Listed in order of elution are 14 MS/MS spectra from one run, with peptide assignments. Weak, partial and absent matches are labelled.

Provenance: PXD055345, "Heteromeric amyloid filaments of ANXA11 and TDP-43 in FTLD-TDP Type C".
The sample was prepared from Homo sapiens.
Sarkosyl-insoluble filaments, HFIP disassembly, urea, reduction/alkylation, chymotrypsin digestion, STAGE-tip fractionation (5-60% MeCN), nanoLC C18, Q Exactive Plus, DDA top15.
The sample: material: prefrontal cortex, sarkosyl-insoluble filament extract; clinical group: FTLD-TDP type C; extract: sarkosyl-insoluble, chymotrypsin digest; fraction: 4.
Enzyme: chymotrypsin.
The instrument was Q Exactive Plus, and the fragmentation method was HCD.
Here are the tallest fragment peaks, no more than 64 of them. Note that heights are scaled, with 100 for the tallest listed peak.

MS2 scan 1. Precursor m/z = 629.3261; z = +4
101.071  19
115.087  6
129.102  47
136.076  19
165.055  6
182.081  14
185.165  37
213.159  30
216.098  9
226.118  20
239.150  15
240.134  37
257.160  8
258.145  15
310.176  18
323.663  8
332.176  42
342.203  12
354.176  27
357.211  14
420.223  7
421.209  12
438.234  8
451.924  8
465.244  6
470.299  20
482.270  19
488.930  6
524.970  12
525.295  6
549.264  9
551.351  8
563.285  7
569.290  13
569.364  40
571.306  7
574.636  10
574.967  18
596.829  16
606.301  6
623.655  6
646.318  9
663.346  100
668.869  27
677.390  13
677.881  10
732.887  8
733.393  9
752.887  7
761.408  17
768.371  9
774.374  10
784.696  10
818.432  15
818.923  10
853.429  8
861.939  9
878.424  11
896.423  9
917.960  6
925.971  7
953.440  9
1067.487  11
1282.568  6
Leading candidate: VLEKVPAGNRASNQGNSQPQQKY selected as M+1
Certainty: 99%
Explained intensity: 73%
Cleavages seen: 13 of 22
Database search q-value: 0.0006
Assigned peaks:
ion	m/z
imm Q	101.071
imm Y	136.076
y1	182.081
a2	185.165
b2	213.159
SQ internal	216.098
QP internal	226.118
EK-H2O internal	240.134
QK internal	257.160
EK internal	258.145
y2	310.176
y5-NH3++	323.663
y5++	332.176
b3	342.203
QPQ internal	354.176
EKV internal	357.211
y3-H2O	420.223
y3-NH3	421.209
y3	438.234
b4	470.299
PQQK internal	482.270
b14+++	488.930
y4-NH3	549.264
b5-H2O	551.351
b5	569.364
b17+++	574.967
y5-NH3	646.318
y5	663.346
b13++	668.869
b14++	732.887
b14++ 13C	733.393
b15-NH3++	752.887
b15++	761.408
y6-NH3	774.374
b16++	818.432
b17-NH3++	853.429
b17++	861.939
y7	878.424
b18++	925.971

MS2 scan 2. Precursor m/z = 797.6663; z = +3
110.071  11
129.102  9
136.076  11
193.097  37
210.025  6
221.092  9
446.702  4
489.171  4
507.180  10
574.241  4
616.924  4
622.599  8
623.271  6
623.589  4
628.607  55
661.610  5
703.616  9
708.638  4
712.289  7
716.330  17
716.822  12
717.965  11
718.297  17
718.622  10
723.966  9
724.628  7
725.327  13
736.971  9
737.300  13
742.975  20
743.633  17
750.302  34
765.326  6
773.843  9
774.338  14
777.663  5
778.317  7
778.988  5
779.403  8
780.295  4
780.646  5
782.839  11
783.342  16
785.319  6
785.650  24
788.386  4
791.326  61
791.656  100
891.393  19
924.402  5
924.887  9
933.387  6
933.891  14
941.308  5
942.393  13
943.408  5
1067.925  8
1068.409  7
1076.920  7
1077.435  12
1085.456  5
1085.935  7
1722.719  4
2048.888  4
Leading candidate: GYGNDGFDDRMRDGRGMGGHGY selected as M+1
Certainty: 60%
Assigned peaks:
ion	m/z
imm H	110.071
imm Y	136.076
a2	193.097
b2	221.092
b5-H2O	489.171
b5	507.180
y13-H2O++	716.330
y13-NH3++	716.822
y20+++	723.966
y13++	725.327
b13++	750.302
y14-H2O++	773.843
y14-NH3++	774.338
y21+++	778.317
y14++	782.839
y14++ 13C	783.342
parent-H2O+++	791.326
parent-NH3+++	791.656
y9	891.393
y17-H2O++	933.387
y17-NH3++	933.891
y17++	942.393
b20-NH3++	1067.925
y20-NH3++	1076.920
y20++	1085.456

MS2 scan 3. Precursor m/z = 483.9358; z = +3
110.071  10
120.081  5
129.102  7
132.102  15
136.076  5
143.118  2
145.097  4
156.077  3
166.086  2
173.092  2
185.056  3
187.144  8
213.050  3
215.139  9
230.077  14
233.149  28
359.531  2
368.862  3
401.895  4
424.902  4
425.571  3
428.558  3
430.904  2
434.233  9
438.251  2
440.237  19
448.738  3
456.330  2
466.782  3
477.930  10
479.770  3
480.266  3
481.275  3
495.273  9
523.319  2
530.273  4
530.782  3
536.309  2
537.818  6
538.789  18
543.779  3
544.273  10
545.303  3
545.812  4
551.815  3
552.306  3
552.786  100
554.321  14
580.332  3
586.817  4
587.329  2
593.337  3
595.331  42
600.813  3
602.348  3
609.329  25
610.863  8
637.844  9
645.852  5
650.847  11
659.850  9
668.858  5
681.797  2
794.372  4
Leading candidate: DNLPRGSRAHITL
Certainty: 90%
Explained intensity: 52%
Cleavages seen: 5 of 12
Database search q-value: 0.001
Assigned peaks:
ion	m/z
imm H	110.071
y1	132.102
b2-NH3	213.050
y2-H2O	215.139
b2	230.077
y2	233.149
b8++	448.738
parent-H2O+++	477.930
b10-H2O++	543.779
b10-NH3++	544.273
y10-NH3++	545.812
b10++	552.786
b11-NH3++	600.813
y11-NH3++	602.348
b11++	609.329
y11++	610.863
b12-H2O++	650.847
b12++	659.850

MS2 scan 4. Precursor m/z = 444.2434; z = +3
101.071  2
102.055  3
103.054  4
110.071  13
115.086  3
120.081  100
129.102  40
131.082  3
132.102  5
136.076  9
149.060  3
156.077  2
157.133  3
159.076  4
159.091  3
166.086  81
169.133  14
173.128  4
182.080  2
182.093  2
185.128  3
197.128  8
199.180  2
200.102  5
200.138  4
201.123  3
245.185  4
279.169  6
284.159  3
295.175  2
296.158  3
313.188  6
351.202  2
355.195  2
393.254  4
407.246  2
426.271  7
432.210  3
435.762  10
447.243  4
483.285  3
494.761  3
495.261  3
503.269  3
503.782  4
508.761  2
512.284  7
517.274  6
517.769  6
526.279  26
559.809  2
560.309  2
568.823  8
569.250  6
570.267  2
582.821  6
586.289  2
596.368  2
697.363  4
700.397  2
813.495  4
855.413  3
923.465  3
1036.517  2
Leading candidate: KTSDHKPVSALF selected as M+1
Certainty: 90%
Explained intensity: 59%
Cleavages seen: 5 of 11
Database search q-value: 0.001
Assigned peaks:
ion	m/z
imm H	110.071
imm F	120.081
SA-CO internal	131.082
AL-CO internal	157.133
SA internal	159.076
y1	166.086
PV-CO internal	169.133
AL internal	185.128
PV internal	197.128
y2	279.169
PVS internal	284.159
PVSA internal	355.195
b4	432.210
b8++	447.243
b10-H2O++	517.274
b10-NH3++	517.769
b10++	526.279
b11++	582.821
b6	697.363

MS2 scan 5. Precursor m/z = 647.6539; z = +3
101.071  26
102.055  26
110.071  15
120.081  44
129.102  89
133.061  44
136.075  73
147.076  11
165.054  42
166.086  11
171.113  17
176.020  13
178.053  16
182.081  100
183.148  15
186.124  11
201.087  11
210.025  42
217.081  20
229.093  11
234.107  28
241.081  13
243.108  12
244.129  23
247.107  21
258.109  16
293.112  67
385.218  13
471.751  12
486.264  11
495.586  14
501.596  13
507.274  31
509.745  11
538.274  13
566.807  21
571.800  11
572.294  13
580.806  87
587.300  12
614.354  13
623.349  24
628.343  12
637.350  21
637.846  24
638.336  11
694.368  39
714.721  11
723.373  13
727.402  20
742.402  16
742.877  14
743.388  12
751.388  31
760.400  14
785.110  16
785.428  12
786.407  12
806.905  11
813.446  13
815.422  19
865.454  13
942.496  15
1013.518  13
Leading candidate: LRDTKQAEAFLNNQEY selected as M+1
Certainty: 99%
Explained intensity: 55%
Cleavages seen: 12 of 15
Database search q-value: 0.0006
Assigned peaks:
ion	m/z
imm Q	101.071
imm E	102.055
imm F	120.081
imm Y	136.075
y1	182.081
AE internal	201.087
DT internal	217.081
NN internal	229.093
NQ internal	243.108
QE internal	258.109
y2-H2O	293.112
b3	385.218
b8++	471.751
b4	486.264
b9++	507.274
b10-H2O++	571.800
b10-NH3++	572.294
b10++	580.806
b5	614.354
b11-H2O++	628.343
b11++	637.350
b11++ 13C	637.846
b12++	694.368
b13-NH3++	742.877
b13++	751.388
b14-NH3++	806.905
b7	813.446
b14++	815.422
b8	942.496
b9	1013.518

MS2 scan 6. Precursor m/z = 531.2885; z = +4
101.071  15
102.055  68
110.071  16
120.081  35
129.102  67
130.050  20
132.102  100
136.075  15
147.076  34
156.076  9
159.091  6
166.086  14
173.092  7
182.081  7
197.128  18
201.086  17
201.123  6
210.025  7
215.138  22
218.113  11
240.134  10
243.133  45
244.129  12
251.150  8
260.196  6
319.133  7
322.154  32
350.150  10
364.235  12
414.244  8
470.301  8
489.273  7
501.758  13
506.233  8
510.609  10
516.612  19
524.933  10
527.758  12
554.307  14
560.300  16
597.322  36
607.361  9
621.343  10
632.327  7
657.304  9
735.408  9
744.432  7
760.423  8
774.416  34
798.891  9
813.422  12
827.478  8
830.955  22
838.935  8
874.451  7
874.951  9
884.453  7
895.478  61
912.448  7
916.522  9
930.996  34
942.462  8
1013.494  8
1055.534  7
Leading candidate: IEKVHQLETQNRALEAEL selected as M+1
Certainty: 99%
Explained intensity: 45%
Cleavages seen: 8 of 17
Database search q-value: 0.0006
Assigned peaks:
ion	m/z
imm Q	101.071
imm E	102.055
imm H	110.071
y1	132.102
a2	215.138
b2	243.133
b8++	489.273
b13+++	516.612
b14+++	554.307
b15+++	597.322
b6	735.408
b13++	774.416
b14++	830.955
b15++	895.478
b16++	930.996

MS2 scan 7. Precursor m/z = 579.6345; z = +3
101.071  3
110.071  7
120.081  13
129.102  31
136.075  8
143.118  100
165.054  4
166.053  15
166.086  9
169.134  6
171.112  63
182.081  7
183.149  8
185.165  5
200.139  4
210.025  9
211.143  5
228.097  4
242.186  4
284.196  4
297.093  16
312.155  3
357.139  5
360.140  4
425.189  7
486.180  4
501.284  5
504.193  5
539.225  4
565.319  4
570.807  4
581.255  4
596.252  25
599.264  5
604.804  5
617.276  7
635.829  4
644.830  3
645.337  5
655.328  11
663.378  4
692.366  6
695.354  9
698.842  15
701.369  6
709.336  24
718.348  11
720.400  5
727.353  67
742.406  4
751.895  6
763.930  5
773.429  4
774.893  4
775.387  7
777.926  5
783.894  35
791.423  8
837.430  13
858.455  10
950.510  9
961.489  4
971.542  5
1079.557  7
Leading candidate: AVIGSTEELKIGNKMM[Oxidation]
Certainty: 98%
Explained intensity: 67%
Cleavages seen: 14 of 15
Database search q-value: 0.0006
Assigned peaks:
ion	m/z
a2	143.118
y1	166.053
b2	171.112
LK internal	242.186
b3	284.196
y2	297.093
TEE internal	360.140
y3	425.189
y4	539.225
y5	596.252
y10++	604.804
y6-CH4SO	645.337
y11++	655.328
y13-CH4SO++	695.354
y12++	698.842
y6	709.336
y13-H2O++	718.348
y13++	727.353
y14-CH4SO++	751.895
y7-CH4SO	773.429
y14-H2O++	774.893
y14-NH3++	775.387
y14++	783.894
y7	837.430
y8	950.510
y9	1079.557

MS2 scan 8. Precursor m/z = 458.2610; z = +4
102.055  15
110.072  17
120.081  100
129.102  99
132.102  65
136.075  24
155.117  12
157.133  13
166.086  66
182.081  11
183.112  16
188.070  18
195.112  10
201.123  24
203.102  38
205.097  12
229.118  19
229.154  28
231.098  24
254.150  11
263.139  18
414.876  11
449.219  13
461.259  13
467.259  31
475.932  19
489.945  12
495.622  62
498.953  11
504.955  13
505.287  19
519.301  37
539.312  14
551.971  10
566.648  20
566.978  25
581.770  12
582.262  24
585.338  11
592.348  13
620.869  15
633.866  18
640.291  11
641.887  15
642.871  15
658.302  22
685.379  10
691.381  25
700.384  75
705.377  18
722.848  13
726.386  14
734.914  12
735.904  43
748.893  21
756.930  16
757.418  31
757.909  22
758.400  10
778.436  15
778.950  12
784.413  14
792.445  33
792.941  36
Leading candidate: TESARIARGKITDLANL selected as M+1
Certainty: 90%
Explained intensity: 33%
Cleavages seen: 7 of 16
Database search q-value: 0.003
Assigned peaks:
ion	m/z
imm E	102.055
y1	132.102
a2	203.102
y2-NH3	229.118
b2	231.098
b13+++	467.259
b14+++	504.955
b14+++ 13C	505.287
b16+++	566.648
b16+++ 13C	566.978
b11++	592.348
b12-H2O++	633.866
b12++	642.871
b13-H2O++	691.381
b13++	700.384
b14++	756.930
b15++	792.445
b15++ 13C	792.941

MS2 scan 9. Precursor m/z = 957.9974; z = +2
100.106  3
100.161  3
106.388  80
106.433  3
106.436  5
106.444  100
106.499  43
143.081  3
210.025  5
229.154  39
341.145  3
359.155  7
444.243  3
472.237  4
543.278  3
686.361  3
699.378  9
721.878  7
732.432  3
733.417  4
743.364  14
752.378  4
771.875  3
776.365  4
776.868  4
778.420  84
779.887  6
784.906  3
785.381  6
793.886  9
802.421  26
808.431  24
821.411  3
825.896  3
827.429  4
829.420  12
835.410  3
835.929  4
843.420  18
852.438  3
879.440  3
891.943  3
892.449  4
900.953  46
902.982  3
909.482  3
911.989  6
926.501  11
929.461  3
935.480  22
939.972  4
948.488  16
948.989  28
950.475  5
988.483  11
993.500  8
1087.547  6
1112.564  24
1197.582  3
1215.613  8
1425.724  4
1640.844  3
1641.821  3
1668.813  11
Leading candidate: AATDIARQVGEGC[Carbamidomethyl]RTVPL selected as M+1
Certainty: 99%
Explained intensity: 47%
Cleavages seen: 13 of 17
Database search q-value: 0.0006
Assigned peaks:
ion	m/z
b2	143.081
y2	229.154
b4-H2O	341.145
b4	359.155
a5	444.243
b5	472.237
b6	543.278
y12++	686.361
b7	699.378
y13++	721.878
b14++	743.364
y14++	778.420
b15-NH3++	785.381
b15++	793.886
y7	802.421
b8	827.429
y15++	835.929
b16++	843.420
b17++	891.943
b17++ 13C	892.449
b9-NH3	909.482
b9	926.501
parent-H2O++	948.488
parent-NH3++	948.989
y9	988.483
y10	1087.547
b11	1112.564
y11	1215.613
y13-NH3	1425.724
b16-NH3	1668.813

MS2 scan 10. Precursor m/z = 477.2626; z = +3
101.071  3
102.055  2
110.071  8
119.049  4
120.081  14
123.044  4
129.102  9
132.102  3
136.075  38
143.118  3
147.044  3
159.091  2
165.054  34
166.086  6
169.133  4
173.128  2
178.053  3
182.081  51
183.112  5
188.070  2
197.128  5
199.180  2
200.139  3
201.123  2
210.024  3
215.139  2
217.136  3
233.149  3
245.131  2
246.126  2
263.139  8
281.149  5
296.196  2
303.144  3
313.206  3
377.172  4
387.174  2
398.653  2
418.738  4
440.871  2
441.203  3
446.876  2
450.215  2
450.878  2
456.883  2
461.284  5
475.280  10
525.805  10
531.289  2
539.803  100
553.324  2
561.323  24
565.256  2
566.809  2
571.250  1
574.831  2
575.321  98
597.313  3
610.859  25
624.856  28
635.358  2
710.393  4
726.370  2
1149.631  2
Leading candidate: RREPLPSLEAVY
Certainty: 99%
Explained intensity: 61%
Cleavages seen: 6 of 11
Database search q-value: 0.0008
Assigned peaks:
ion	m/z
imm E	102.055
imm Y	136.075
SL-CO internal	173.128
y1	182.081
SL-H2O internal	183.112
SL internal	201.123
y2-H2O	263.139
y2	281.149
b2	313.206
b7++	418.738
b8++	475.280
b9-NH3++	531.289
b9++	539.803
b10-NH3++	566.809
b10++	575.321
b11++	624.856
b5-NH3	635.358
b10	1149.631

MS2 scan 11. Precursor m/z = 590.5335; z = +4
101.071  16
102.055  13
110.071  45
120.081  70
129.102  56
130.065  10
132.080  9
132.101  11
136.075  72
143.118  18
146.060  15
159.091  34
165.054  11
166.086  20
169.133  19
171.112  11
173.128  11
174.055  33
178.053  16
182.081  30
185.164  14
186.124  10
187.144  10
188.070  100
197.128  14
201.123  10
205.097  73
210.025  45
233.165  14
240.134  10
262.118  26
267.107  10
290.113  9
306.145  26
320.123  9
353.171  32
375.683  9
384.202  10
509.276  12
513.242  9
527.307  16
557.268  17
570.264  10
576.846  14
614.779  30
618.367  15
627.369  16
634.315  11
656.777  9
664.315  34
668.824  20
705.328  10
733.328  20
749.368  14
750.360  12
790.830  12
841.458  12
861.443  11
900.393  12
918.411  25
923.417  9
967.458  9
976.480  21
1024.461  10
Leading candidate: FVHEGYQGLVDGGDHIKEATW selected as M+1
Certainty: 99%
Explained intensity: 41%
Cleavages seen: 12 of 20
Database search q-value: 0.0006
Assigned peaks:
ion	m/z
imm Q	101.071
imm E	102.055
imm H	110.071
imm F	120.081
imm Y	136.075
imm W	159.091
y1	205.097
y2	306.145
b3	384.202
b4	513.242
y10++	557.268
b5	570.264
y11++	614.779
y5	634.315
y12++	664.315
a6	705.328
b6	733.328
y14++	749.368
b8-H2O	900.393
b8	918.411

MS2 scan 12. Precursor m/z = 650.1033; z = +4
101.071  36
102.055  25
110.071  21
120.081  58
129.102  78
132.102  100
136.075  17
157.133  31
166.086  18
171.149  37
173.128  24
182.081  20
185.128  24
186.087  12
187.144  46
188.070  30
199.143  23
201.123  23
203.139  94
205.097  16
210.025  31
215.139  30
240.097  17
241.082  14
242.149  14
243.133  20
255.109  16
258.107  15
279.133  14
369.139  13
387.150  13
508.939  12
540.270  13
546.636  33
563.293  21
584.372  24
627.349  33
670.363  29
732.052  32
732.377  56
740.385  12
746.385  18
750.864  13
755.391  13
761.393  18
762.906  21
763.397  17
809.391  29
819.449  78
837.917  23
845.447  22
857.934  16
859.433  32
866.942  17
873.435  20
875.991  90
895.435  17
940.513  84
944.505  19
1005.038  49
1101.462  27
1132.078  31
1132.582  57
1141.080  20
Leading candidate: VKKLDPAQSASRENLLEEQGSIAL selected as M+1
Certainty: 90%
Explained intensity: 54%
Cleavages seen: 10 of 23
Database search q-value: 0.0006
Assigned peaks:
ion	m/z
imm Q	101.071
imm E	102.055
y1	132.102
SI-CO internal	173.128
y2-H2O	185.128
QG internal	186.087
SI internal	201.123
y2	203.139
LE-CO internal	215.139
EQ-H2O internal	240.097
LE internal	243.133
EQ internal	258.107
EEQ-H2O internal	369.139
EEQ internal	387.150
b14+++	508.939
b15+++	546.636
b5	584.372
b17+++	627.349
b18+++	670.363
b20+++	732.052
b14++	762.906
b15++	819.449
b16++	875.991
b17++	940.513
b18++	1005.038
b21-H2O++	1132.078
b21-NH3++	1132.582
b21++	1141.080

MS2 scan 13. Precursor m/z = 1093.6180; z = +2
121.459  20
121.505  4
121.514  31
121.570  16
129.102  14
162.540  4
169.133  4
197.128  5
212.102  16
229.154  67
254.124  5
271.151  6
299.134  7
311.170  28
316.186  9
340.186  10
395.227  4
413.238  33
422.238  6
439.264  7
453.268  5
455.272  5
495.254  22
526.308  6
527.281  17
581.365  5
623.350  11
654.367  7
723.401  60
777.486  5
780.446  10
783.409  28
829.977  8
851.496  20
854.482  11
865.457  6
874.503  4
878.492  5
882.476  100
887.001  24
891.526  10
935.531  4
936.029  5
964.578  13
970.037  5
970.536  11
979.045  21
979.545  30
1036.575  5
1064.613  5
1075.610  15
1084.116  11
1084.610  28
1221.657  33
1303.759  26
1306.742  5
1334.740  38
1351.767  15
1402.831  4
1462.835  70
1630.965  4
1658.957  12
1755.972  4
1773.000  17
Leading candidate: NRIAAQEVPIEIKPVNPSPL selected as M+1
Certainty: 99%
Explained intensity: 84%
Cleavages seen: 14 of 19
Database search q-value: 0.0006
Assigned peaks:
ion	m/z
VP-CO internal	169.133
VP internal	197.128
NP internal	212.102
y2	229.154
b2-NH3	254.124
b2	271.151
NPS internal	299.134
PVN internal	311.170
y3	316.186
PIE internal	340.186
y4-H2O	395.227
y4	413.238
KPVN internal	439.264
PIEI internal	453.268
b4	455.272
PVNPS internal	495.254
b5	526.308
y5	527.281
PIEIK internal	581.365
b6	654.367
y7	723.401
b14++	780.446
b7	783.409
b15++	829.977
y8	851.496
a8	854.482
b8-NH3	865.457
b16-NH3++	878.492
b8	882.476
b16++	887.001
b17++	935.531
b17++ 13C	936.029
y9	964.578
b18-H2O++	970.037
b18-NH3++	970.536
b18++	979.045
b18++ 13C	979.545
parent-H2O++	1084.116
parent-NH3++	1084.610
b11	1221.657
y12	1303.759
a12	1306.742
b12	1334.740
y13	1402.831
b13	1462.835
a15	1630.965
b15	1658.957
b16-NH3	1755.972
b16	1773.000

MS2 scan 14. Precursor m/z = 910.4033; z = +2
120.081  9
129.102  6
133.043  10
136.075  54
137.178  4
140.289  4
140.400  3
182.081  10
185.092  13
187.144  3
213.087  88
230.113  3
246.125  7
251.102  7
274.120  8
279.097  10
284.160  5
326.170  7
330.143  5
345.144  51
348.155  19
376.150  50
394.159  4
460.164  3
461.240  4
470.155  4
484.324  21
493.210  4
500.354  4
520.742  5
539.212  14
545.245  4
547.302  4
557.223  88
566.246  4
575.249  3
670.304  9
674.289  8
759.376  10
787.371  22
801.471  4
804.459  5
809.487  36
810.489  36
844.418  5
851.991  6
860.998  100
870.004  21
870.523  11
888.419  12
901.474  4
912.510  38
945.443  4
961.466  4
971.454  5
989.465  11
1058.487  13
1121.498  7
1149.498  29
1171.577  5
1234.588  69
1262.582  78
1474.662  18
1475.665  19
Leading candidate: SWDREITTC[Carbamidomethyl]LPDYY selected as M+1
Certainty: 99%
Explained intensity: 54%
Cleavages seen: 10 of 13
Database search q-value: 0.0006
Assigned peaks:
ion	m/z
imm C(cam)	133.043
imm Y	136.075
y1	182.081
a2	246.125
b2	274.120
LPD internal	326.170
y2	345.144
PDY internal	376.150
y4-H2O	539.212
b4	545.245
y4	557.223
b9-H2O++	566.246
b9++	575.249
y5	670.304
b5	674.289
a6	759.376
b6	787.371
b7	888.419
a8	961.466
b8-H2O	971.454
b8	989.465
a9	1121.498
b9	1149.498
a10	1234.588
b10	1262.582
b12	1474.662
b12 13C	1475.665